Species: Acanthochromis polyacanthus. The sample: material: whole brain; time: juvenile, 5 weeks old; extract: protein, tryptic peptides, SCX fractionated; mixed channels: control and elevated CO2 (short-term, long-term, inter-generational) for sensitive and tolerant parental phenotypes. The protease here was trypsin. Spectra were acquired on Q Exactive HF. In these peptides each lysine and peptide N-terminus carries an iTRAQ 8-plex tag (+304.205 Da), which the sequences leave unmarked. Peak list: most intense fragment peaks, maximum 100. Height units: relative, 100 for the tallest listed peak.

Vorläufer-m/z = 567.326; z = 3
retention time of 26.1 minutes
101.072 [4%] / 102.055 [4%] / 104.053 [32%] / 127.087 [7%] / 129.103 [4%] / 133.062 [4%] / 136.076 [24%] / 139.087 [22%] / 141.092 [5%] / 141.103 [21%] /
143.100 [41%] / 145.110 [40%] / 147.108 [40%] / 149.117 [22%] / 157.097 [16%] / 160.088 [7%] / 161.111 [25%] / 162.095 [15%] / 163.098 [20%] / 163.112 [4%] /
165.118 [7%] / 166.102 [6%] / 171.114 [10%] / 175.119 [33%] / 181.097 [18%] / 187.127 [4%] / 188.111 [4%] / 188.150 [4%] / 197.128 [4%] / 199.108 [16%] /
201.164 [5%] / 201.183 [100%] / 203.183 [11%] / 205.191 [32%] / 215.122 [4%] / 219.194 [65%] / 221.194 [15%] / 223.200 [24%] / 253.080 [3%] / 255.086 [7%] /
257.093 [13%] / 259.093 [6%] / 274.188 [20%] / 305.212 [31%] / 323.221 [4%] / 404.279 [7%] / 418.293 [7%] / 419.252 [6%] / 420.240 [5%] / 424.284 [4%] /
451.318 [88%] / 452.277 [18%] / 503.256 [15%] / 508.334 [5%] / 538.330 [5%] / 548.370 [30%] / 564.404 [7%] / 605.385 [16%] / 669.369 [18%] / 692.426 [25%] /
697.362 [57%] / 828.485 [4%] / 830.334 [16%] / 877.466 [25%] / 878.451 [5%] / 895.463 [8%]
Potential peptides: {"FNMPTISGPK": 0.99}
Mods: only the fixed ones
Molecular formula: C63[13C]14H126N18[15N]2O20S
Calculated monoisotopic mass: 1698.9588 Da
Explained intensity: 28%
Bonds covered: 7 of 9
Measured neutral mass: 1698.956 Da
Stretches of unproven order: N2-M3, P4-T5
Matched peaks: {"immonium M": 104.053, "whole tag": 305.212, "a1": 424.284, "y1": 451.318, "b1": 452.277, "a2": 538.330, "y2": 548.370, "y3": 605.385, "a3": 669.369, "y4": 692.426, "b3": 697.362, "b5": 895.463}